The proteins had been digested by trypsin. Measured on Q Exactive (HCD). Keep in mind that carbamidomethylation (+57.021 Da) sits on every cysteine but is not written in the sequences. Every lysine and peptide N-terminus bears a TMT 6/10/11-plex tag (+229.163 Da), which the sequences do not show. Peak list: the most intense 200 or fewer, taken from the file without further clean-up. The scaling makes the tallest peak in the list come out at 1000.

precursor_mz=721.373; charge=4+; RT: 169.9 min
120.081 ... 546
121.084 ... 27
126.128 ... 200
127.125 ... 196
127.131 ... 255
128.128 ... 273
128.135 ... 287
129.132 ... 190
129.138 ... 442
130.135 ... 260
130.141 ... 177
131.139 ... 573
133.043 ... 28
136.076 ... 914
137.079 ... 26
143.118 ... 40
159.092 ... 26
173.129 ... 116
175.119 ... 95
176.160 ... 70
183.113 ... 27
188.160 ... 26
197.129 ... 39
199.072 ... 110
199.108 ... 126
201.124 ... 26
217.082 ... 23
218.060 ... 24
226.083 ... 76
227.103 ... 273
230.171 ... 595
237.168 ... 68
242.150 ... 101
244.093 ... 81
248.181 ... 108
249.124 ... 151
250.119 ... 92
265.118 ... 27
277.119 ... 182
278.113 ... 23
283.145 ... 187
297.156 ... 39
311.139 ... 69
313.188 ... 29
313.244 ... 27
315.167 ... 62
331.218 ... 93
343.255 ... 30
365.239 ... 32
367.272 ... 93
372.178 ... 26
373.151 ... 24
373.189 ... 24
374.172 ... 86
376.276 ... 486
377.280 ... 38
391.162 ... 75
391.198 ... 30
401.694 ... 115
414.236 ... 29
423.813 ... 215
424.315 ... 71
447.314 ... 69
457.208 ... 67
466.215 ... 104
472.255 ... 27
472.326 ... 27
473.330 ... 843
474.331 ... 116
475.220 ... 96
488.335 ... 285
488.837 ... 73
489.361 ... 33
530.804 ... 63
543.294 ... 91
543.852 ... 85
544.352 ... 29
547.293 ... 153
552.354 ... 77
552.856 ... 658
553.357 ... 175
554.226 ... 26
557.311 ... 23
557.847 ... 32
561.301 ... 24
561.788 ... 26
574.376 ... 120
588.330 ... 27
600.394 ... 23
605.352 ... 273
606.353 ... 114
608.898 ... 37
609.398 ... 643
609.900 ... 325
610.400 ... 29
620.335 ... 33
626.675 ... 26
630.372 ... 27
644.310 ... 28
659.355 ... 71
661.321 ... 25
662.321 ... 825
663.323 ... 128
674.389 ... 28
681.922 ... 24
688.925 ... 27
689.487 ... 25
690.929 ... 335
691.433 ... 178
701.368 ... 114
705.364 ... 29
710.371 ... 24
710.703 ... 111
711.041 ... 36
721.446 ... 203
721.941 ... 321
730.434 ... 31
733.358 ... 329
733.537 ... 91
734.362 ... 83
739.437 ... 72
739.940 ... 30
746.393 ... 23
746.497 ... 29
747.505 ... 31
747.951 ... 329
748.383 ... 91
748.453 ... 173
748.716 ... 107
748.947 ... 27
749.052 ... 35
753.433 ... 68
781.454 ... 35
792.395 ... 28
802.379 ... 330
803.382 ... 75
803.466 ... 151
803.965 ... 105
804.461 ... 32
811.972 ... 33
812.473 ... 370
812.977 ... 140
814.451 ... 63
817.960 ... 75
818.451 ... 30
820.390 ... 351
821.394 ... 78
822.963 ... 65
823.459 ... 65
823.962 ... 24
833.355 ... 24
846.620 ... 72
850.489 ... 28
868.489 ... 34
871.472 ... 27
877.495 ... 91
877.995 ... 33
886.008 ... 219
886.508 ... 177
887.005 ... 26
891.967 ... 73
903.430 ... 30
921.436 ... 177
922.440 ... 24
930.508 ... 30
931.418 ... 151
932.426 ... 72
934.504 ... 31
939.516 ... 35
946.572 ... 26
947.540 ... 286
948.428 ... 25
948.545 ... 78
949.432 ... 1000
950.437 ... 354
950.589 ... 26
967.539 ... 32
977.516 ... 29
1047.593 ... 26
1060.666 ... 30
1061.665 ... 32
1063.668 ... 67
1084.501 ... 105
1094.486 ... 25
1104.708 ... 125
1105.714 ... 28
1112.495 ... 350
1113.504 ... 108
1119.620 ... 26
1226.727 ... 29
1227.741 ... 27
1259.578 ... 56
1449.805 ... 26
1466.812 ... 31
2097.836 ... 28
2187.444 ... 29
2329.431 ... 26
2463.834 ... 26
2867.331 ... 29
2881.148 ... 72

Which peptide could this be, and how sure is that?
TSEDASEYFENYIEELKK, probability 90%

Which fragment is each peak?
376.276: y1+
733.537: y2+
367.272: y2++
846.620: y3+
423.813: y3++
488.335: y4++
1104.708: y5+
552.856: y5++
609.398: y6++
690.929: y7++
747.951: y8++
812.473: y9++
886.008: y10++
967.539: y11++
331.218: b1+
547.293: b3+
662.321: b4+
733.358: b5+
820.390: b6+
949.432: b7+
1112.495: b8+
543.852: y5-H2O++
600.394: y6-H2O++
681.922: y7-H2O++
739.437: y8-NH3++
803.466: y9-H2O++
877.495: y10-NH3++
644.310: b4-H2O+
802.379: b6-H2O+
931.418: b7-H2O+
1094.486: b8-H2O+
705.364: a5+
792.395: a6+
921.436: a7+
1084.501: a8+
199.072: internal SE-H2O
217.082: internal SE
226.083: internal EN-H2O
244.093: internal EN
249.124: internal FE-CO
250.119: internal NY-CO
277.119: internal FE
278.113: internal NY
283.145: internal YF-CO
311.139: internal YF
372.178: internal IEE
373.151: internal FEN-H2O
391.162: internal FEN
391.198: internal NYI
554.226: internal YFEN
120.081: F immonium
136.076: Y immonium
230.171: whole tag
126.128: reporter ion
127.125: reporter ion
127.131: reporter ion
128.128: reporter ion
128.135: reporter ion
129.132: reporter ion
129.138: reporter ion
130.135: reporter ion
130.141: reporter ion
131.139: reporter ion
121.084: F immonium 13C
137.079: Y immonium 13C
377.280: y1+ 13C
424.315: y3++ 13C
488.837: y4++ 13C
544.352: y5-H2O++ 13C
553.357: y5++ 13C
609.900: y6++ 13C
610.400: y6++ 13C2
663.323: b4+ 13C
691.433: y7++ 13C
734.362: b5+ 13C
739.940: y8-NH3++ 13C
748.453: y8++ 13C
803.382: b6-H2O+ 13C
803.965: y9-H2O++ 13C
804.461: y9-H2O++ 13C2
812.977: y9++ 13C
821.394: b6+ 13C
877.995: y10-NH3++ 13C
886.508: y10++ 13C
887.005: y10++ 13C2
922.440: a7+ 13C
932.426: b7-H2O+ 13C
950.437: b7+ 13C
1105.714: y5+ 13C
1113.504: b8+ 13C

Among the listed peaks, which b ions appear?
b1, b3, b4, b5, b6, b7 and b8.

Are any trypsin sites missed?
Cleavage was missed after K17, for a total of 1.